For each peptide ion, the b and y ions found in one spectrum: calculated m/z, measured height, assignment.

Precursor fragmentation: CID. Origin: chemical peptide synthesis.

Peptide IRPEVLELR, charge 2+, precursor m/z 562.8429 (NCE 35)
(175.12, 704) [y1]
(270.19, 1704) [b2]
(288.20, 8407) [y2]
(298.18, 53) [b5++]
(354.72, 78) [b6++]
(367.25, 31) [b3]
(417.25, 141) [y3]
(419.25, 175) [b7++]
(428.25, 740) [y7++]
(475.79, 143) [b8++]
(496.29, 939) [b4]
(506.30, 341) [y8++]
(530.33, 335) [y4]
(595.36, 343) [b5]
(629.40, 1343) [y5]
(708.44, 956) [b6]
(758.44, 123) [y6]
(837.48, 9999) [b7]
(855.49, 7250) [y7]
(950.57, 913) [b8]
(1011.59, 3) [y8]

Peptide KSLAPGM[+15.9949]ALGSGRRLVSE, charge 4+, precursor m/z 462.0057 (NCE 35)
(148.06, 190) [y1]
(165.11, 9) [b3++]
(200.63, 40) [b4++]
(216.13, 77) [b2]
(235.09, 140) [y2]
(249.16, 225) [b5++]
(272.83, 23) [y7+++]
(277.67, 355) [b6++]
(301.84, 401) [y8+++]
(302.18, 401) [y5++]
(320.85, 21) [y9+++]
(329.22, 372) [b3]
(334.16, 33) [y3]
(351.19, 4084) [b7++]
(358.54, 762) [y10+++]
(380.23, 123) [y6++]
(382.22, 1023) [y11+++]
(386.70, 1594) [b8++]
(400.26, 2773) [b4]
(408.74, 176) [y7++]
(414.89, 54) [b13+++]
(431.23, 2549) [y12+++]
(443.25, 1145) [b9++]
(447.24, 548) [y4]
(450.24, 607) [y13+++]
(466.93, 28) [b14+++]
(471.76, 85) [b10++]
(480.76, 9999) [y9++]
(482.59, 7919) [y14+++]
(497.31, 66) [b5]
(504.62, 79) [b15+++]
(506.27, 2306) [y15+++]
(515.27, 347) [b11++]
(537.31, 3357) [y10++]
(537.64, 2912) [b16+++]
(554.33, 2285) [b6]
(572.83, 8432) [y11++]
(572.97, 8432) [y17+++]
(603.35, 50) [y5]
(621.83, 13) [b13++]
(646.34, 2153) [y12++]
(674.85, 1186) [y13++]
(701.37, 718) [b7]
(723.38, 424) [y14++]
(756.43, 27) [b15++]
(758.90, 141) [y15++]
(759.45, 129) [y6]
(772.40, 1014) [b8]
(815.44, 20) [y16++]
(816.47, 9) [y7]
(849.48, 4) [b17++]
(885.49, 5) [b9]
(903.50, 28) [y8]
(960.52, 1) [y9]
(1073.61, 2) [y10]
(1086.56, 2) [b12]

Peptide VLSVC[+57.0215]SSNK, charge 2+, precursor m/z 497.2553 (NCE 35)
(147.11, 25) [y1]
(213.16, 2053) [b2]
(218.11, 4) [y4++]
(261.16, 93) [y2]
(298.13, 34) [y5++]
(300.19, 472) [b3]
(348.19, 144) [y3]
(391.18, 378) [y7++]
(399.26, 143) [b4]
(435.22, 408) [y4]
(447.72, 392) [y8++]
(559.29, 155) [b5]
(595.25, 1700) [y5]
(646.32, 88) [b6]
(694.32, 828) [y6]
(733.35, 59) [b7]
(781.35, 9999) [y7]
(847.40, 98) [b8]
(894.43, 326) [y8]

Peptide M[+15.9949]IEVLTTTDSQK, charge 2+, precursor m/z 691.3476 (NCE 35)
(261.13, 2287) [b2]
(275.17, 225) [y2]
(340.17, 62) [y6++]
(362.20, 986) [y3]
(390.17, 3986) [b3]
(447.23, 175) [y8++]
(477.23, 1538) [y4]
(489.24, 4746) [b4]
(496.77, 170) [y9++]
(561.29, 235) [y10++]
(578.28, 2612) [y5]
(602.32, 4450) [b5]
(679.33, 3359) [y6]
(703.37, 834) [b6]
(780.37, 9999) [y7]
(804.42, 511) [b7]
(893.46, 9589) [y8]
(905.46, 604) [b8]
(992.53, 5219) [y9]
(1020.49, 710) [b9]
(1107.52, 316) [b10]
(1121.57, 5624) [y10]
(1234.65, 276) [y11]
(1235.58, 519) [b11]

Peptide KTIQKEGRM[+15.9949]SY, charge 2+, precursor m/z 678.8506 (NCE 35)
(230.15, 663) [b2]
(343.23, 996) [b3]
(393.23, 407) [b7++]
(416.15, 567) [y3]
(443.71, 501) [y7++]
(471.28, 1225) [b8++]
(471.29, 1225) [b4]
(507.74, 519) [y8++]
(544.80, 930) [b9++]
(564.28, 4870) [y9++]
(572.25, 1114) [y4]
(588.31, 3313) [b10++]
(599.39, 3491) [b5]
(614.80, 9999) [y10++]
(629.27, 6655) [y5]
(728.43, 2047) [b6]
(758.31, 5663) [y6]
(886.41, 5810) [y7]
(941.55, 1649) [b8]
(1014.47, 2086) [y8]
(1127.55, 1501) [y9]
(1228.60, 1489) [y10]

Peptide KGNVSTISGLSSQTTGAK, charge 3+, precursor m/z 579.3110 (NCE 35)
(186.12, 214) [b2]
(200.12, 132) [b4++]
(218.15, 427) [y2]
(239.14, 74) [y5++]
(275.17, 2448) [y3]
(294.16, 145) [b6++]
(300.17, 129) [b3]
(303.17, 200) [y6++]
(346.68, 856) [y7++]
(350.70, 351) [b7++]
(376.22, 2824) [y4]
(390.20, 2116) [y8++]
(394.22, 532) [b8++]
(399.24, 1379) [b4]
(422.73, 644) [b9++]
(446.74, 1170) [y9++]
(475.25, 1395) [y10++]
(477.27, 3152) [y5]
(479.27, 9540) [b10++]
(486.27, 578) [b5]
(518.77, 2702) [y11++]
(522.79, 9999) [b11++]
(566.30, 1271) [b12++]
(575.31, 19) [y12++]
(587.31, 1429) [b6]
(605.33, 2925) [y6]
(630.33, 2915) [b13++]
(669.35, 1077) [y14++]
(680.86, 3549) [b14++]
(692.36, 6454) [y7]
(700.40, 2990) [b7]
(718.88, 14) [y15++]
(731.38, 2881) [b15++]
(759.89, 870) [b16++]
(775.90, 1373) [y16++]
(779.39, 8847) [y8]
(787.43, 2622) [b8]
(795.41, 7250) [b17++]
(804.42, 377) [y17++]
(844.45, 4399) [b9]
(892.47, 643) [y9]
(949.49, 562) [y10]
(957.54, 2425) [b10]
(1036.53, 426) [y11]
(1044.57, 464) [b11]
(1131.60, 66) [b12]
(1149.61, 21) [y12]
(1259.66, 41) [b13]
(1461.75, 41) [b15]

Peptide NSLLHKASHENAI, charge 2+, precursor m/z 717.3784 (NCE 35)
(315.17, 1769) [b3]
(317.18, 164) [y3]
(347.21, 45) [b6++]
(371.18, 188) [y7++]
(426.24, 216) [b8++]
(428.25, 592) [b4]
(435.23, 54) [y8++]
(446.22, 205) [y4]
(494.77, 576) [b9++]
(503.76, 246) [y9++]
(559.29, 1410) [b10++]
(560.30, 538) [y10++]
(565.31, 1682) [b5]
(583.28, 1246) [y5]
(616.31, 1754) [b11++]
(616.84, 3142) [y11++]
(651.83, 9999) [b12++]
(660.36, 615) [y12++]
(670.32, 1227) [y6]
(693.40, 1191) [b6]
(741.35, 717) [y7]
(764.44, 707) [b7]
(851.47, 912) [b8]
(869.45, 1610) [y8]
(988.53, 1222) [b9]
(1006.51, 2790) [y9]
(1117.57, 767) [b10]
(1119.59, 1058) [y10]
(1232.67, 182) [y11]
(1302.65, 11) [b12]
(1319.71, 26) [y12]

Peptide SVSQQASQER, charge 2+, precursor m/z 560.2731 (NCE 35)
(175.12, 959) [y1]
(187.11, 818) [b2]
(274.14, 157) [b3]
(304.16, 1329) [y2]
(402.20, 202) [b4]
(432.22, 2113) [y3]
(467.22, 9999) [y8++]
(516.76, 817) [y9++]
(519.25, 3828) [y4]
(530.26, 2312) [b5]
(590.29, 2517) [y5]
(601.29, 1177) [b6]
(688.33, 1056) [b7]
(718.35, 2602) [y6]
(816.38, 498) [b8]
(846.41, 992) [y7]
(933.44, 3498) [y8]
(945.43, 942) [b9]

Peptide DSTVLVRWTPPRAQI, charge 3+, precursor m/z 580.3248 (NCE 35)
(203.07, 185) [b2]
(244.15, 92) [y4++]
(260.16, 95) [y2]
(292.68, 20) [y5++]
(304.11, 160) [b3]
(331.20, 25) [y3]
(341.21, 2325) [y6++]
(386.22, 349) [b7++]
(391.73, 247) [y7++]
(403.18, 527) [b4]
(479.26, 327) [b8++]
(487.30, 226) [y4]
(516.27, 1608) [b5]
(529.79, 9999) [b9++]
(562.82, 2051) [y9++]
(584.35, 187) [y5]
(612.35, 2307) [y10++]
(615.33, 290) [b6]
(626.84, 155) [b11++]
(668.90, 6337) [y11++]
(681.40, 8158) [y6]
(704.89, 62) [b12++]
(718.43, 1921) [y12++]
(740.41, 308) [b13++]
(768.95, 1858) [y13++]
(771.44, 495) [b7]
(782.45, 413) [y7]
(804.44, 1809) [b14++]
(812.47, 54) [y14++]
(957.52, 200) [b8]
(968.53, 248) [y8]
(1058.56, 563) [b9]

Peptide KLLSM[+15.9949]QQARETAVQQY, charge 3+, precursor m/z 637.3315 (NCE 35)
(182.08, 311) [y1]
(242.19, 94) [b2]
(295.17, 275) [b5++]
(310.14, 1070) [y2]
(355.27, 228) [b3]
(359.20, 158) [b6++]
(423.23, 125) [b7++]
(438.20, 939) [y3]
(442.30, 79) [b4]
(458.75, 229) [b8++]
(497.75, 280) [y8++]
(536.80, 736) [b9++]
(537.27, 736) [y4]
(589.34, 293) [b5]
(597.30, 262) [y10++]
(601.32, 543) [b10++]
(608.30, 281) [y5]
(651.85, 696) [b11++]
(661.33, 8) [y11++]
(687.36, 2612) [b12++]
(709.35, 73) [y6]
(717.40, 117) [b6]
(736.90, 9999) [b13++]
(778.36, 104) [y13++]
(800.93, 8783) [b14++]
(838.39, 198) [y7]
(845.45, 40) [b7]
(864.96, 8925) [b15++]
(891.45, 377) [y15++]
(916.49, 183) [b8]
(994.50, 103) [y8]
(1065.53, 11) [y9]
(1072.59, 9) [b9]
(1472.79, 7) [b13]

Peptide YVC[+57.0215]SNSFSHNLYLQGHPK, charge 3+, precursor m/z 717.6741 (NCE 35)
(219.63, 16) [y4++]
(244.17, 241) [y2]
(263.14, 429) [b2]
(340.20, 92) [y6++]
(381.22, 25) [y3]
(423.17, 310) [b3]
(438.25, 197) [y4]
(478.27, 90) [y8++]
(510.20, 23) [b4]
(535.29, 50) [y9++]
(541.72, 54) [b9++]
(566.30, 316) [y5]
(598.74, 172) [b10++]
(603.82, 280) [y10++]
(624.24, 467) [b5]
(647.34, 189) [y11++]
(655.29, 333) [b11++]
(679.39, 498) [y6]
(711.28, 331) [b6]
(720.87, 27) [y12++]
(736.82, 55) [b12++]
(764.39, 415) [y13++]
(793.36, 188) [b13++]
(821.41, 429) [y14++]
(842.45, 561) [y7]
(857.39, 150) [b14++]
(858.35, 113) [b7]
(864.93, 1554) [y15++]
(944.94, 9999) [y16++]
(945.38, 9999) [b8]
(954.43, 700) [b16++]
(955.54, 331) [y8]
(994.48, 393) [y17++]
(1002.95, 85) [b17++]
(1069.58, 85) [y9]
(1196.48, 53) [b10]
(1309.56, 97) [b11]
(1585.71, 17) [b13]

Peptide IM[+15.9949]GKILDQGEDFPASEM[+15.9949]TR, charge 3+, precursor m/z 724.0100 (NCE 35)
(212.10, 23) [y3++]
(261.13, 196) [b2]
(276.17, 90) [y2]
(280.17, 15) [b5++]
(318.15, 51) [b3]
(320.14, 10) [y5++]
(336.71, 4) [b6++]
(394.22, 85) [b7++]
(404.19, 3938) [y7++]
(423.20, 241) [y3]
(446.24, 143) [b4]
(458.25, 216) [b8++]
(477.72, 680) [y8++]
(486.76, 109) [b9++]
(535.23, 168) [y9++]
(551.28, 630) [b10++]
(552.24, 865) [y4]
(559.33, 319) [b5]
(599.76, 246) [y10++]
(608.80, 3291) [b11++]
(628.27, 112) [y11++]
(639.28, 1629) [y5]
(672.41, 649) [b6]
(682.33, 5336) [b12++]
(692.30, 978) [y12++]
(710.31, 1261) [y6]
(730.86, 61) [b13++]
(749.81, 301) [y13++]
(766.38, 432) [b14++]
(787.44, 502) [b7]
(806.35, 189) [y14++]
(807.37, 9999) [y7]
(809.89, 1056) [b15++]
(862.89, 79) [y15++]
(874.41, 155) [b16++]
(915.50, 412) [b8]
(947.93, 168) [b17++]
(954.43, 1085) [y8]
(955.45, 1806) [y17++]
(972.52, 94) [b9]
(1028.97, 243) [y18++]
(1069.46, 873) [y9]
(1101.56, 242) [b10]
(1198.50, 171) [y10]
(1216.59, 552) [b11]
(1255.53, 118) [y11]
(1363.66, 1455) [b12]
(1383.58, 53) [y12]

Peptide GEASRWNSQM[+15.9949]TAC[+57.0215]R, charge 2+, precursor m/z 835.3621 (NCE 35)
(258.11, 22) [b3]
(335.15, 245) [y2]
(345.14, 102) [b4]
(401.19, 29) [b7++]
(406.19, 446) [y3]
(435.18, 12) [y7++]
(492.21, 7) [y8++]
(501.24, 1069) [b5]
(507.23, 595) [y4]
(654.27, 331) [y5]
(663.30, 194) [y10++]
(668.29, 74) [b12++]
(687.32, 297) [b6]
(706.81, 161) [y11++]
(742.33, 9999) [y12++]
(748.31, 417) [b13++]
(782.33, 1023) [y6]
(801.36, 635) [b7]
(869.36, 640) [y7]
(888.40, 316) [b8]
(983.40, 528) [y8]
(1016.45, 779) [b9]
(1163.49, 293) [b10]
(1169.48, 969) [y9]
(1264.54, 112) [b11]
(1335.57, 418) [b12]
(1495.61, 322) [b13]

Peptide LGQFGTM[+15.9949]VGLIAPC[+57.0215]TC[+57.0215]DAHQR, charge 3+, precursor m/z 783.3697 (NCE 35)
(256.14, 102) [y4++]
(299.17, 1389) [b3]
(303.18, 276) [y2]
(393.67, 165) [y6++]
(440.24, 592) [y3]
(444.19, 352) [y7++]
(446.24, 899) [b4]
(503.26, 485) [b5]
(511.27, 828) [y4]
(524.21, 733) [y8++]
(572.73, 6703) [y9++]
(604.31, 745) [b6]
(608.25, 3945) [y10++]
(626.30, 990) [y5]
(664.80, 1200) [y11++]
(721.34, 1102) [y12++]
(749.85, 3855) [y13++]
(751.34, 2873) [b7]
(799.38, 1749) [y14++]
(850.41, 743) [b8]
(872.90, 1141) [y15++]
(887.38, 981) [y7]
(907.43, 633) [b9]
(923.42, 1838) [y16++]
(951.93, 8949) [y17++]
(1020.52, 1412) [b10]
(1023.47, 707) [b19++]
(1025.47, 9999) [y18++]
(1047.41, 469) [y8]
(1087.49, 375) [b20++]
(1089.50, 431) [y19++]
(1118.01, 536) [y20++]
(1133.60, 1117) [b11]
(1144.46, 4018) [y9]
(1204.64, 1766) [b12]
(1215.50, 1178) [y10]
(1301.69, 68) [b13]
(1328.58, 171) [y11]
(1441.67, 21) [y12]
(1461.72, 40) [b14]
(1498.69, 37) [y13]
(1562.77, 42) [b15]
(1837.83, 38) [b17]